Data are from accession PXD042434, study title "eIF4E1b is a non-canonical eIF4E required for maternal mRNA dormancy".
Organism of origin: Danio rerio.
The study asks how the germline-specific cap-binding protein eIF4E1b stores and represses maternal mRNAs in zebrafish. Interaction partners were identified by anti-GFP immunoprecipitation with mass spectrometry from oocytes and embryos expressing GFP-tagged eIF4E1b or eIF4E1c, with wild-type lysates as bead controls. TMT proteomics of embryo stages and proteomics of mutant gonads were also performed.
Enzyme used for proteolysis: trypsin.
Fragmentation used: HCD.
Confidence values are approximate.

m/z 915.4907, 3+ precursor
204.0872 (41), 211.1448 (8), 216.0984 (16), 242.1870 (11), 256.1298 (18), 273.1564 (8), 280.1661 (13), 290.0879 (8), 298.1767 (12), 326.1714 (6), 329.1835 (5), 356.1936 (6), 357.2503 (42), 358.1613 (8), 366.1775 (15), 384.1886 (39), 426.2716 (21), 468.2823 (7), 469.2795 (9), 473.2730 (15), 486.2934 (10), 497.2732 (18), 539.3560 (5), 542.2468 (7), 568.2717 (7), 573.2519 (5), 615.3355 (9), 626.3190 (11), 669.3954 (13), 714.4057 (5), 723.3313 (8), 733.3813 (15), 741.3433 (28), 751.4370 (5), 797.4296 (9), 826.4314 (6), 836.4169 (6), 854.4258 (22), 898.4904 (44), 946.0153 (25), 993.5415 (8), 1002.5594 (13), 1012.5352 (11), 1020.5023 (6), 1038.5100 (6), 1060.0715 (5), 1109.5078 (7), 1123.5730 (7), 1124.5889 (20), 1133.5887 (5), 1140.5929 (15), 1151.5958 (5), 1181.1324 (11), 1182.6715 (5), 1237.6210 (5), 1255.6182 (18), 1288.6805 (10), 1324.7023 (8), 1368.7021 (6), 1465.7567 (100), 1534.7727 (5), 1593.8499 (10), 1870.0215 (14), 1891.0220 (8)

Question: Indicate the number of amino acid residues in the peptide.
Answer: 25 residues long.

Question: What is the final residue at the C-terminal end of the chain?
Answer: K, that is, lysine.

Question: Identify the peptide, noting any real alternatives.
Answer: PASQIEDLPSLKPIDQNPSVEEPLK 90%

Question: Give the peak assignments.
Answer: internal LP at 211.1448; internal SQ at 216.0984; y_2-18 at 242.1870; b_3 at 256.1298; internal LPS-18 at 280.1661; internal LPS at 298.1767; internal DLP at 326.1714; internal SQI at 329.1835; a_4 at 356.1936; y_3 at 357.2503; internal IED at 358.1613; b_4-18 at 366.1775; b_4 at 384.1886; internal PSLK at 426.2716; y_4-18 at 468.2823; a_5 at 469.2795; y_4 at 486.2934; b_5 at 497.2732; internal PSVEE at 542.2468; internal PIDQN at 568.2717; y_5 at 615.3355; b_6 at 626.3190; y_6 at 714.4057; b_7-18 at 723.3313; y_13^2+ at 733.3813; b_7 at 741.3433; y_14^2+ at 797.4296; a_8 at 826.4314; b_8-18 at 836.4169; b_8 at 854.4258; y_8 at 898.4904; y_17^2+ at 946.0153; y_18^2+ at 1002.5594; y_9 at 1012.5352; b_10-18 at 1020.5023; b_10 at 1038.5100; y_19^2+ at 1060.0715; y_10-17 at 1123.5730; y_20^2+ at 1124.5889; b_11-18 at 1133.5887; y_10 at 1140.5929; b_11 at 1151.5958; y_21^2+ at 1181.1324; y_11 at 1255.6182; y_23^2+ at 1288.6805; y_12 at 1368.7021; y_13 at 1465.7567; y_14 at 1593.8499; y_17 at 1891.0220